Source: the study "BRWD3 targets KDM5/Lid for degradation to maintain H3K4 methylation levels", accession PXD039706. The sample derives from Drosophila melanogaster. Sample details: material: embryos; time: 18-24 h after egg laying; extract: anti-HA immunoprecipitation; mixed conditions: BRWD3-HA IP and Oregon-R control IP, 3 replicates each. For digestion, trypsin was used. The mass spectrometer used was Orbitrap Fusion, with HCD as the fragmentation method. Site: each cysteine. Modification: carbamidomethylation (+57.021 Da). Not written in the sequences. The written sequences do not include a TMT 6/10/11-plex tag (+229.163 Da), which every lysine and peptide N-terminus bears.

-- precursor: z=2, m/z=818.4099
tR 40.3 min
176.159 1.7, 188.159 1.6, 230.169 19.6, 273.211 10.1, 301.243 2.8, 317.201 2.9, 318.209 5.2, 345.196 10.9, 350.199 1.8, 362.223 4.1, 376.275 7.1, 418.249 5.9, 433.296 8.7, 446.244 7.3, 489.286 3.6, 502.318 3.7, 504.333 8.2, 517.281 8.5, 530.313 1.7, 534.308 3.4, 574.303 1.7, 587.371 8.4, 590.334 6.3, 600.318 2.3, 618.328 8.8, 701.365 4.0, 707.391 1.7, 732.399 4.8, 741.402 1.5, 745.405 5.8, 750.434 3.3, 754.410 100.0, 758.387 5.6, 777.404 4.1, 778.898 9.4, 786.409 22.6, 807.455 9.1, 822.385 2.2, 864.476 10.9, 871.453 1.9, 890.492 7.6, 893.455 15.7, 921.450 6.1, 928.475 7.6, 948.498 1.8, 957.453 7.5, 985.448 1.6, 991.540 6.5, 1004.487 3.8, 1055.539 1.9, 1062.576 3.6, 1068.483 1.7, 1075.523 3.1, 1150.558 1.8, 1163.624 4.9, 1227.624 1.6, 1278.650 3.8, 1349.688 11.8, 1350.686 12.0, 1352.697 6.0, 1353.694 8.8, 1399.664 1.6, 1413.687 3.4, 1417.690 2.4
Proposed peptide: DTATM(+15.99)GYM(+15.99)AGK - 99%
Share of listed intensity explained: 39% | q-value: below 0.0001 | Source protein: Heat shock protein 83 (Hsp83, P02828) | Organism: Drosophila melanogaster | Neutral mass: 1634.805 Da | Order not fixed by the main ion series: none
Identified fragments:
176.159 1.7 <?>, 188.159 1.6 <?>, 230.169 19.6 <whole tag>, 273.211 10.1 <?>, 301.243 2.8 <?>, 317.201 2.9 <a1>, 318.209 5.2 <?>, 345.196 10.9 <b1>, 350.199 1.8 <?>, 362.223 4.1 <?>, 376.275 7.1 <y1>, 418.249 5.9 <a2>, 433.296 8.7 <y2>, 446.244 7.3 <b2>, 489.286 3.6 <a3>, 502.318 3.7 <?>, 504.333 8.2 <y3>, 517.281 8.5 <b3>, 530.313 1.7 <?>, 534.308 3.4 <?>, 574.303 1.7 <?>, 587.371 8.4 <y4-CH4SO>, 590.334 6.3 <a4>, 600.318 2.3 <b4-H2O>, 618.328 8.8 <b4>, 701.365 4.0 <b5-CH4SO>, 707.391 1.7 <?>, 732.399 4.8 <?>, 741.402 1.5 <?>, 745.405 5.8 <?>, 750.434 3.3 <y5-CH4SO>, 754.410 100.0 <?>, 758.387 5.6 <b6-CH4SO>, 777.404 4.1 <?>, 778.898 9.4 <?>, 786.409 22.6 <prec-CH4SO²⁺>, 807.455 9.1 <y6-CH4SO>, 822.385 2.2 <b6>, 864.476 10.9 <?>, 871.453 1.9 <y6>, 890.492 7.6 <?>, 893.455 15.7 <?>, 921.450 6.1 <b7-CH4SO>, 928.475 7.6 <?>, 948.498 1.8 <?>, 957.453 7.5 <a7>, 985.448 1.6 <b7>, 991.540 6.5 <?>, 1004.487 3.8 <?>, 1055.539 1.9 <y8-CH4SO>, 1062.576 3.6 <?>, 1068.483 1.7 <b8-CH4SO>, 1075.523 3.1 <?>, 1150.558 1.8 <?>, 1163.624 4.9 <?>, 1227.624 1.6 <y10-CH4SO>, 1278.650 3.8 <?>, 1349.688 11.8 <?>, 1350.686 12.0 <?>, 1352.697 6.0 <?>, 1353.694 8.8 <?>, 1399.664 1.6 <?>, 1413.687 3.4 <?>, 1417.690 2.4 <?>